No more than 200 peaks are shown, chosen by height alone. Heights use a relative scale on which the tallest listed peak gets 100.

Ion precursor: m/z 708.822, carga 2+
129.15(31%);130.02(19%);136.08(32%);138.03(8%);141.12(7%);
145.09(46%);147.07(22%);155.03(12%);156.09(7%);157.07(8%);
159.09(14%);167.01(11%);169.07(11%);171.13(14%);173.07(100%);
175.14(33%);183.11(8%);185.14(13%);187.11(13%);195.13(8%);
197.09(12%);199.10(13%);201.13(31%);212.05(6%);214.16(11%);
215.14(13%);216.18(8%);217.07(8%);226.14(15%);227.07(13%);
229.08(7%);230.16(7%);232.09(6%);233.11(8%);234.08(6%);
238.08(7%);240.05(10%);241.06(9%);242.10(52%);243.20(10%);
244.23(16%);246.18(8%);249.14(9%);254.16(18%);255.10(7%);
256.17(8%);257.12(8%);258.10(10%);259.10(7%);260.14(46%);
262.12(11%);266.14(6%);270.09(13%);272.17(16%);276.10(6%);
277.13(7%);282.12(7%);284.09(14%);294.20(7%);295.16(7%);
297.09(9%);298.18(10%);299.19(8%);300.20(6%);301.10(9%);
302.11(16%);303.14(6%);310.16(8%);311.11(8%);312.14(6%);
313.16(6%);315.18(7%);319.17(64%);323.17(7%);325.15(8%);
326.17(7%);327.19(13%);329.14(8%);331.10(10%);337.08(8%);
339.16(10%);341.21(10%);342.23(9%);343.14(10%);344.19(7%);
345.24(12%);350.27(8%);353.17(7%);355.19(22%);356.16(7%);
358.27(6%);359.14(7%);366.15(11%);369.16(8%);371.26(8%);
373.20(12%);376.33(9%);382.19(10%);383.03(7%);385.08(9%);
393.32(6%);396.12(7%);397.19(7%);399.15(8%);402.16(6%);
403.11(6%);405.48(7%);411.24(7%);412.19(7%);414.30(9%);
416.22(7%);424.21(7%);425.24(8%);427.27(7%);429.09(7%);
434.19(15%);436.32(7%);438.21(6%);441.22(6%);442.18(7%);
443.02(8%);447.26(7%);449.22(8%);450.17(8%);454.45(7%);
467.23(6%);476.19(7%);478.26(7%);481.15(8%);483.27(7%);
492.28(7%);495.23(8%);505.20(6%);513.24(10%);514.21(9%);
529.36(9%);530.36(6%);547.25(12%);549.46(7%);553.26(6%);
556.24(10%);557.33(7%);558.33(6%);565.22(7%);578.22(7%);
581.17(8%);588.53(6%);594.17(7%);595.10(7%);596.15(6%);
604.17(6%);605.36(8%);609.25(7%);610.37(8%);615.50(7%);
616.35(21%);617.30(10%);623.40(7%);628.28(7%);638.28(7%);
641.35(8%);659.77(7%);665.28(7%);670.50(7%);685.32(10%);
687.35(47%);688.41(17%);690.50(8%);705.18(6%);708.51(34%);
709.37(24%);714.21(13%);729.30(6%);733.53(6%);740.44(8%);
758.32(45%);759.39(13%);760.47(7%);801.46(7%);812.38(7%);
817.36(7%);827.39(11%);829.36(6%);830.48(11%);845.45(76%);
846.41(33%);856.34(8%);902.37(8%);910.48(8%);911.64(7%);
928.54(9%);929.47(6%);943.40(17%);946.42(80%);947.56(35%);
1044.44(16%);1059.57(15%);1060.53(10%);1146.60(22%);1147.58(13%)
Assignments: 173.07 b2+ | 946.42 y10-H3PO4+ | 845.45 y9-H3PO4+ | 319.17 y3+ | 242.10 b3-H2O+ | 687.35 y7-H3PO4+ | 260.14 b3+ | 145.09 a2+ | 758.32 y8-H3PO4+ | 947.56 y10-H3PO4+ isotope | 846.41 y9-H3PO4+ isotope | 175.14 y1+ | 355.19 b4-H2O+ | 1146.60 y12-H3PO4+ | 616.35 y6-H3PO4+ | 943.40 y9+ | 688.41 y7-H3PO4+ isotope | 302.11 y3-NH3+ | 1044.44 y10+ | 434.19 y4+ | 1059.57 y11-H3PO4+ | 714.21 y6+ | 1147.58 y12-H3PO4+ isotope | 759.39 y8-H3PO4+ isotope | 373.20 b4+ | 547.25 y5+ | 155.03 b2-H2O+ | 345.24 a4+ | 262.12 y2+ | 1060.53 y11-H3PO4+ isotope | 685.32 b8-H2O+ | 617.30 y6-H3PO4+ isotope | 856.34 y8+ | 157.07 y1-H2O+ | 416.22 y4-H2O+ | 356.16 b4-H2O+ isotope
Call: TASLTSAAS[+79.9663]IDGSR
Match probability: 95%
PTMs: phosphorylation on S9 | Molecular formula: C53H94N17O26P | Explained intensity: 40% | Bonds covered: 11 of 13 | Protein: Protein NDRG2 (Ndrg2, Q9QYG0) | Organism: Mus musculus | Order not shown by the fragments: T1-A2

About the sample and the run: The sample originates from Mus musculus. Spectra were acquired on Orbitrap Fusion Lumos. Fragment m/z values are accurate only to about 0.5.